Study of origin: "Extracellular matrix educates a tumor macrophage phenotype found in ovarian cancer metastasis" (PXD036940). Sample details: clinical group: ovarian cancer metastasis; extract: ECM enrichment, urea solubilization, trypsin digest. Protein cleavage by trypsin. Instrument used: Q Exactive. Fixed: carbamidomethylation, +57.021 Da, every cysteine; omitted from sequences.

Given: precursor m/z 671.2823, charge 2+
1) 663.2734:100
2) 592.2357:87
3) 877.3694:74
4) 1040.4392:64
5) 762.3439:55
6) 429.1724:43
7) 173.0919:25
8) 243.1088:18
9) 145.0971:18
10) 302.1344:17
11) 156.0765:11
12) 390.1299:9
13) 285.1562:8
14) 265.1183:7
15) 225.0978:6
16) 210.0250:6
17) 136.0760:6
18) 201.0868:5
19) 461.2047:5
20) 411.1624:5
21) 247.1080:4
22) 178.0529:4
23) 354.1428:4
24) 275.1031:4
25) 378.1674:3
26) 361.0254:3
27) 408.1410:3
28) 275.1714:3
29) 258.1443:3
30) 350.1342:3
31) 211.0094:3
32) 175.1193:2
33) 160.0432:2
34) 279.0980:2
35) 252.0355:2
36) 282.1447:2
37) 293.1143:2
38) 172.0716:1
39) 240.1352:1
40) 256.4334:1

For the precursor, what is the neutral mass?
That works out to 1340.550 Da: (m/z − 1.00728) × 2.

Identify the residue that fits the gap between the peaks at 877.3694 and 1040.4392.
Peak-to-peak difference 163.0698; matches tyrosine (Y), residue mass 163.0633.

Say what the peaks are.
m/z 156.0765: y1 +H
m/z 243.1088: y2 +S
m/z 429.1724: y4 +GE
m/z 592.2357: y5 +Y
m/z 663.2734: y6 +A
m/z 762.3439: y7 +V
m/z 877.3694: y8 +D
m/z 1040.4392: y9 +Y
m/z 173.0919: b2 +TA
m/z 302.1344: b3 +E
m/z 225.0978: y2-H2O
m/z 354.1428: y3-H2O
m/z 411.1624: y4-H2O
m/z 145.0971: a2
m/z 201.0868: int AE
m/z 265.1183: int EY-CO
m/z 275.1031: int EY-H2O
m/z 279.0980: int YD
m/z 293.1143: int EY
m/z 350.1342: int YGE
m/z 378.1674: int YDV
m/z 390.1299: int EYD-H2O
m/z 408.1410: int EYD
m/z 136.0760: imm(Y)

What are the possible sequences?
TAEYDVAYGESH (very high)

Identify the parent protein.
Collagen alpha-1(VI) chain (COL6A1, P12109), residues 991 to 1002.

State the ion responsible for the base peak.
The peak at m/z 663.2734 is the ion y6, which here means the last 6 residues (AYGESH), charge 1+.